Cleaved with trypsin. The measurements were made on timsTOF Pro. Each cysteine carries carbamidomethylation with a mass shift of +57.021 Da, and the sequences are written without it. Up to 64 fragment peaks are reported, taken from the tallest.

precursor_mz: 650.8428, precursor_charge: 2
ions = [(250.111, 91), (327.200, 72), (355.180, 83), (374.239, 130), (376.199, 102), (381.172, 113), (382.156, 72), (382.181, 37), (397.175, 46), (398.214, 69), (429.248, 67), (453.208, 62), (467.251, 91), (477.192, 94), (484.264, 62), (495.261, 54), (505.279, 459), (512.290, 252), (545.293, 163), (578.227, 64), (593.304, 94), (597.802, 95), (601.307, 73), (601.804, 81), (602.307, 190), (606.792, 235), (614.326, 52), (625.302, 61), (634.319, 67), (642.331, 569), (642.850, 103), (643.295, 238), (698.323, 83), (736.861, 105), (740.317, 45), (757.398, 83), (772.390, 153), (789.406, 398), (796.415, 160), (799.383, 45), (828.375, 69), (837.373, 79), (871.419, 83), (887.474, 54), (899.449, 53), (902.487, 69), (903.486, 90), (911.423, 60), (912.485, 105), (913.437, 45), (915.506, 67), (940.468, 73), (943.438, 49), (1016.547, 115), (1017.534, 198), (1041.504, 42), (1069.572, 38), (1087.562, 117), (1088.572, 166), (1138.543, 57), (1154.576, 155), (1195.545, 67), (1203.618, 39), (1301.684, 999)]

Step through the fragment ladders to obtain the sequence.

The precursor has m/z 650.8428 and charge 2+, which gives a neutral mass of 1299.671 Da.

y-ion ladder, read starting at the C-terminus, from H2O plus a proton (19.018):
y? 374.239: +355.221 = unidentified residues
y? 505.279: +131.040 = M
y? 642.331: +137.052 = H
y? 789.406: +147.075 = F
y? 902.487: +113.081 = L/I
y? 1016.547: +114.060 = N
The gap from the last y ion to the whole peptide (MH+) is 284.13, which corresponds to possibly F + H (order not shown)

b series read N-terminus first; origin at a proton (1.007):
b? 512.290: +511.283 = unidentified residues
b? 796.415: +284.125 = possibly F + H (order not shown)
b? 1041.504: +245.089 = possibly M + N (order not shown)
b? 1154.576: +113.072 = L/I
Between the last b ion and the whole peptide (MH+ - H2O): 128.09 = K

Joining the ladders at b 1041.504 and y 374.239: 114.06 = N

Putting the steps together: [284.13 Da]NLFHMNLK. This is not a full sequence. Any L could be I.

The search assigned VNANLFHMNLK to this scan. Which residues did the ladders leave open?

284.13 Da is VNA, whose residues add up to 284.148.
The whole peptide comes to 1299.676 Da, against 1299.671 measured.

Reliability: confident, 99%
Ion assignments:
y_3 374.239
b_5-NH3 495.261
y_4 505.279
b_5 512.290
y_10 2+ 601.307
y_10 2+ isotope 601.804
y_5-NH3 625.302
y_5 642.331
y_6-NH3 772.390
y_6 789.406
b_7 796.415
y_7 902.487
y_8 1016.547
b_9 1041.504
y_9 1087.562
b_10 1154.576